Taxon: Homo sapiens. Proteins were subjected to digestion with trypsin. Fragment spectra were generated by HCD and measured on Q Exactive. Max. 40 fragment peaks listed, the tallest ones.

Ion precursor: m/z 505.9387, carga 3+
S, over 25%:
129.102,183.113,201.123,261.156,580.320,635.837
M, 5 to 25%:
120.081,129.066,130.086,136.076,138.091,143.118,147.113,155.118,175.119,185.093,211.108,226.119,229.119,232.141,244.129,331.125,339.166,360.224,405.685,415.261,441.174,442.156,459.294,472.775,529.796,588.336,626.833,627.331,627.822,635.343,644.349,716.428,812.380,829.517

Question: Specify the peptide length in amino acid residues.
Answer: Residues: 13.

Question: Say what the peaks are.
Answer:
147.113 → y1
261.156 → y2
360.224 → y3
459.294 → y4
588.336 → y5
716.428 → y6
829.517 → y7
415.261 → y7 2+
472.775 → y8 2+
529.796 → y9 2+
580.320 → y10 2+
644.349 → y11 2+
229.119 → b2
129.102 → y1-H2O
130.086 → y1-NH3
244.129 → y2-NH3
635.343 → y11-H2O 2+
635.837 → y11-NH3 2+
211.108 → b2-H2O
339.166 → b3-H2O
201.123 → a2
331.125 → int(TND)

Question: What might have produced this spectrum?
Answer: EVQTNDLKEVVNK - firm, 99%

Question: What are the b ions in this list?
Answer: b2.

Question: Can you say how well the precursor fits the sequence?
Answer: The theoretical value, m/z 505.9386, yields a relative error of +0.2 ppm.

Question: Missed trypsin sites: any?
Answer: Cleavage did not occur after K8; the total is 1.